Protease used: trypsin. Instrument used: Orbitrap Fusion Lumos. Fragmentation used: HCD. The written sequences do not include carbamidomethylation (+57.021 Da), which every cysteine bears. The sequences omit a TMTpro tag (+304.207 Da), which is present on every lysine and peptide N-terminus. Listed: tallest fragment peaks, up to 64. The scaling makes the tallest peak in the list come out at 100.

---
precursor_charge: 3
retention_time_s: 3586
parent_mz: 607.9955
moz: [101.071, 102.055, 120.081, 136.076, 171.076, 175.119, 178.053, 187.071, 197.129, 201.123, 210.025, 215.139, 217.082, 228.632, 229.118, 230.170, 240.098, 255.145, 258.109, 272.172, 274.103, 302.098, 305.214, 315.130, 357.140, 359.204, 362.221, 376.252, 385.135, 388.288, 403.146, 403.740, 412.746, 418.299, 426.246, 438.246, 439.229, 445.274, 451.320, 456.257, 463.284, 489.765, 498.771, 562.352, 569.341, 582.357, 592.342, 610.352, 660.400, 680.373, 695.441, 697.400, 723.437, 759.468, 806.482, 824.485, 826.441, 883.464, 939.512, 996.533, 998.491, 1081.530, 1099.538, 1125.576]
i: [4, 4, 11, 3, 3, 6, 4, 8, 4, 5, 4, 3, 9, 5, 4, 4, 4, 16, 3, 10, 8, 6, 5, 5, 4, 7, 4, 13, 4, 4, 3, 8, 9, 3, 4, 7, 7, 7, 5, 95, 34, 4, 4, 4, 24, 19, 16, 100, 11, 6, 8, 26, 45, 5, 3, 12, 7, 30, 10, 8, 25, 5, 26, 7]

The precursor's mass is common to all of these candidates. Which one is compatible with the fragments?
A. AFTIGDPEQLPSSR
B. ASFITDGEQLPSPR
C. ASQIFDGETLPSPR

B fits best. b and y ions that find a matching peak: 2 for A, 19 for B and 8 for C.

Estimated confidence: 99%
Peak annotations: 175.119 (y1), 272.172 (y2), 359.204 (y3), 456.257 (y4), 228.632 (y4^2), 569.341 (y5), 697.400 (y6), 826.441 (y7), 883.464 (y8), 998.491 (y9), 1099.538 (y10), 376.252 (b1), 463.284 (b2), 610.352 (b3), 723.437 (b4), 824.485 (b5), 939.512 (b6), 996.533 (b7), 1125.576 (b8), 255.145 (y2-NH3), 438.246 (y4-H2O), 439.229 (y4-NH3), 680.373 (y6-NH3), 1081.530 (y10-H2O), 445.274 (b2-H2O), 592.342 (b3-H2O), 582.357 (a3), 695.441 (a4), 187.071 (internal GE), 197.129 (internal IT-H2O), 215.139 (internal IT), 217.082 (internal TD), 240.098 (internal EQ-H2O), 258.109 (internal EQ), 274.103 (internal TDG), 302.098 (internal DGE), 315.130 (internal GEQ), 403.146 (internal TDGE), 101.071 (Imm-Q), 102.055 (Imm-E), 120.081 (Imm-F), 305.214 (tag ion)